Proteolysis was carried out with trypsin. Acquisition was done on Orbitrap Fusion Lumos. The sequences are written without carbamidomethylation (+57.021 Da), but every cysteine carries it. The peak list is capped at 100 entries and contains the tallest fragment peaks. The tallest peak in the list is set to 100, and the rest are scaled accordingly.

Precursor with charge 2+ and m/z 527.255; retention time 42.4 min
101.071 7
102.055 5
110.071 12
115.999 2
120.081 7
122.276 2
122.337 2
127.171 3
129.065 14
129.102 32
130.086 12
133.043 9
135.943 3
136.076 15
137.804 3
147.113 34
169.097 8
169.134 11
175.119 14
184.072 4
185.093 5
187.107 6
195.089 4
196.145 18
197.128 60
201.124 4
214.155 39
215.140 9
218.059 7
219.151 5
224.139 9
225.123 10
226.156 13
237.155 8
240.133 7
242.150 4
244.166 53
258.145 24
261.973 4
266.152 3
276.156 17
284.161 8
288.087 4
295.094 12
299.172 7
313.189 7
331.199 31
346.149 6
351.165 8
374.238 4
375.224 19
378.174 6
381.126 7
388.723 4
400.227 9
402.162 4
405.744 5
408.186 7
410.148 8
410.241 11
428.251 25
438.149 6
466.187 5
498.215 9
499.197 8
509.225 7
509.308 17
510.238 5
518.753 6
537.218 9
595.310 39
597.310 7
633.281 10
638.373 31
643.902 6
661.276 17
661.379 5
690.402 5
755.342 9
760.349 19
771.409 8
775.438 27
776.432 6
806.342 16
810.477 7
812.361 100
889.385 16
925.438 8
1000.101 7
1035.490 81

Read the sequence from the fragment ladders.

With a charge of 2+, the precursor at m/z 527.255 amounts to 1052.495 Da as a neutral molecule.

y-ion ladder, read starting at the C-terminus, from H2O plus a proton (19.018):
y1 147.113: +128.095 = K
y2 276.156: +129.043 = E
y3 375.224: +99.068 = V
y5 595.310: +220.086 = a gap (could be G + Y, in either order)
y6 755.342: +160.032 = C(+57.02)
y7 812.361: +57.019 = G
y8 925.438: +113.077 = L/I
MH+ - last y ion: 128.06 = Q

The b ions, taken from the N-terminus, build up from a proton (1.007):
b2 242.150: +241.143 = a gap (could be L/I + Q, in either order)
b3 299.172: +57.022 = G

Combined: QLGC[220.086 Da]VEK. These steps give only the mass of each gap. L is written for L/I.

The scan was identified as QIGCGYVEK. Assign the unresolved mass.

Gap 220.086 -> GY (220.085)
Total: 1052.496 Da calculated, 1052.495 Da from the precursor.

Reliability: confident
Annotated peaks: 101.071 -> a1; 102.055 -> imm E; 129.102 -> y1-18; 130.086 -> y1-17; 133.043 -> imm C(cam); 136.076 -> imm Y; 147.113 -> y1; 214.155 -> a2; 224.139 -> b2-18; 225.123 -> b2-17; 242.150 -> b2; 258.145 -> y2-18; 276.156 -> y2; 299.172 -> b3; 375.224 -> y3; 378.174 -> y6(2+); 381.126 -> int. CGY; 498.215 -> b5-18; 499.197 -> b5-17; 595.310 -> y5; 661.276 -> b6-18; 755.342 -> y6; 760.349 -> b7-18; 812.361 -> y7; 889.385 -> b8-18; 925.438 -> y8